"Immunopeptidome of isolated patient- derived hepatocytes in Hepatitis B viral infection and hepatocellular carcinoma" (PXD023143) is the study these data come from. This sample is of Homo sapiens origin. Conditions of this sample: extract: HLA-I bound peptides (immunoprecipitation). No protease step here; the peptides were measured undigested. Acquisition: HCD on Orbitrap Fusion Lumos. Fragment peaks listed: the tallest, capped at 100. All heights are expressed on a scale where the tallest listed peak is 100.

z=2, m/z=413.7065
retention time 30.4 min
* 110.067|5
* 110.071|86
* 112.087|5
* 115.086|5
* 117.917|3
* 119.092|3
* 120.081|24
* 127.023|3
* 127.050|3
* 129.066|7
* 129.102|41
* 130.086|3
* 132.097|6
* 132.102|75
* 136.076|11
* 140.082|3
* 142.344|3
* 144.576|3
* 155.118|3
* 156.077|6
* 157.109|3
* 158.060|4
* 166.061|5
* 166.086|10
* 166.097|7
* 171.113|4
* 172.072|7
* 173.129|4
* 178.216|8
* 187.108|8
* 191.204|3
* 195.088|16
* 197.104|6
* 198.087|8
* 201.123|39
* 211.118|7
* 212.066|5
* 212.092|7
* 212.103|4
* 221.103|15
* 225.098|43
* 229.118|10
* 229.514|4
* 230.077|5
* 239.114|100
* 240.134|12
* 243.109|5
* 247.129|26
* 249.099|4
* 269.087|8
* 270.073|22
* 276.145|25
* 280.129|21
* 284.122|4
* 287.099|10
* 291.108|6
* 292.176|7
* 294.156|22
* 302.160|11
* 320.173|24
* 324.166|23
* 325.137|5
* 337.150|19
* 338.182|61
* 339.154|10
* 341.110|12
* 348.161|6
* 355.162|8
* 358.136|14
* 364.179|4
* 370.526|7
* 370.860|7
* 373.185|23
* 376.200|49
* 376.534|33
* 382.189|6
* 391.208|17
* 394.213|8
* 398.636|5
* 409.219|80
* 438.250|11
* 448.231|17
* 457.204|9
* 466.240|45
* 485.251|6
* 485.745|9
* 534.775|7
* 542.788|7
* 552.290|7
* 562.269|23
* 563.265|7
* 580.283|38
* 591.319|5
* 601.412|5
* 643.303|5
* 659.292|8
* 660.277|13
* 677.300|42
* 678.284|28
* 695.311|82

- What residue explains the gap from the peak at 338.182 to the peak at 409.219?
  Gap 71.037: alanine (A), residue mass 71.037.

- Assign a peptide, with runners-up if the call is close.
    HTVAGNDI: 0.99

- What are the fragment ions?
  132.102 is y(1), 247.129 is y(2), 239.114 is b(2), 338.182 is b(3), 409.219 is b(4), 466.240 is b(5), 580.283 is b(6), 695.311 is b(7), 348.161 is b(7)^2, 229.118 is y(2)-18, 221.103 is b(2)-18, 320.173 is b(3)-18, 391.208 is b(4)-18, 448.231 is b(5)-18, 562.269 is b(6)-18, 677.300 is b(7)-18, 678.284 is b(7)-17, 339.154 is b(7)-18^2, 211.118 is a(2), 552.290 is a(6), 129.066 is int AG, 171.113 is int VA, 172.072 is int GN, 173.129 is int TV-28, 201.123 is int TV, 230.077 is int ND, 243.109 is int AGN, 287.099 is int GND, 358.136 is int AGND, 110.071 is H immonium